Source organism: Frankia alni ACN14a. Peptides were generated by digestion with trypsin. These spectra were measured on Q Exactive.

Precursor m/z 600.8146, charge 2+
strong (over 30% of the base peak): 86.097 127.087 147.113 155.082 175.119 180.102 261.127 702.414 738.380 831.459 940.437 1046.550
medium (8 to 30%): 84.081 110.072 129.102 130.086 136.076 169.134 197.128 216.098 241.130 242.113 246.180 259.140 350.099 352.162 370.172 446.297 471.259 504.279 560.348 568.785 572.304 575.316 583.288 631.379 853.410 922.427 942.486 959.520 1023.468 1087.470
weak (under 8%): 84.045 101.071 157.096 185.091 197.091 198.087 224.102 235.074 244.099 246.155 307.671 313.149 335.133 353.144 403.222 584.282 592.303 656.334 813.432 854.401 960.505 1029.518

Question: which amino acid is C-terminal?
Lysine, symbol K.

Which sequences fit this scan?
GPSQEAANSLVK
ID confidence: 0.99

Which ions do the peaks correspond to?
E-H2O immonium = 84.045, K-NH3 immonium = 84.081, L/I immonium = 86.097, Q immonium = 101.071, a2 = 127.087, y1-H2O = 129.102, y1-NH3 = 130.086, y1 = 147.113, b2 = 155.082, int. PS-CO = 157.096, int. PS = 185.091, int. SQ-H2O = 198.087, int. SQ = 216.098, b3-H2O = 224.102, b3 = 242.113, y2 = 246.180, int. PSQ = 313.149, b4-H2O = 352.162, b4-NH3 = 353.144, b4 = 370.172, y4 = 446.297, y9-H2O^2 = 471.259, y5 = 560.348, y11^2 = 572.304, precursor-NH3^2 = 592.303, y6 = 631.379, y7 = 702.414, y8 = 831.459, y9-NH3 = 942.486, y9 = 959.520, y10-NH3 = 1029.518, y10 = 1046.550
Likely co-fragmented peptide: IM(ox)SDYATVER, charge 2, m/z 600.78; its peaks: y1 = 175.119, b2 = 261.127, y4 = 504.279, y5 = 575.316, y6 = 738.380, y7 = 853.410, y8 = 940.437, y9 = 1087.470